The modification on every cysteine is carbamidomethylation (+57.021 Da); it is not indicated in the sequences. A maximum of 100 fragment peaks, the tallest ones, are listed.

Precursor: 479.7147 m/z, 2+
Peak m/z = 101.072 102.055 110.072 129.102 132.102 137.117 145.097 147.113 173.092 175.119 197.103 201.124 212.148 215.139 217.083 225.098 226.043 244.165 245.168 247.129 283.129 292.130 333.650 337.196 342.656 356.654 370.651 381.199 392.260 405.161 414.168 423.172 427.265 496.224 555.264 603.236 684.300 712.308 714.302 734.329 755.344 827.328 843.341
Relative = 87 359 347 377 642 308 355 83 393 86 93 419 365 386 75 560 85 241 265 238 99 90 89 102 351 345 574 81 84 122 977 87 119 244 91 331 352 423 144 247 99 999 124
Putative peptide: SHRDSEDI (99%)
Elemental formula: C37H59N13O17
Calculated mass: 957.4152 Da
Cleavages seen: 6 of 7
Protein: Proliferation marker protein Ki-67 (MKI67, P46013)
Location: 3249-3256
Observed mass: 957.415 Da
Order taken from the database: S1-H2
Peaks accounted for:
132.102 → y1 +I
247.129 → y2 +D
734.329 → y6
225.098 → b2 +SH
381.199 → b3 +R
496.224 → b4 +D
292.130 → b5++ +S
712.308 → b6 +E
356.654 → b6++
827.328 → b7 +D
414.168 → b7++
283.129 → b5-H2O++
405.161 → b7-H2O++
197.103 → a2
217.083 → internal-SE
102.055 → imm. E
110.072 → imm. H

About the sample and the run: The sample was prepared from Homo sapiens. Recorded for this sample: strain: HEK293T; material: nuclear extract pull-down; extract: mononucleosome pull-down, in-gel digest; bait: H2AK119ub1 mononucleosome and unmodified H2A mononucleosome mixed. Protein cleavage by trypsin. Spectra were recorded on Q Exactive using HCD fragmentation.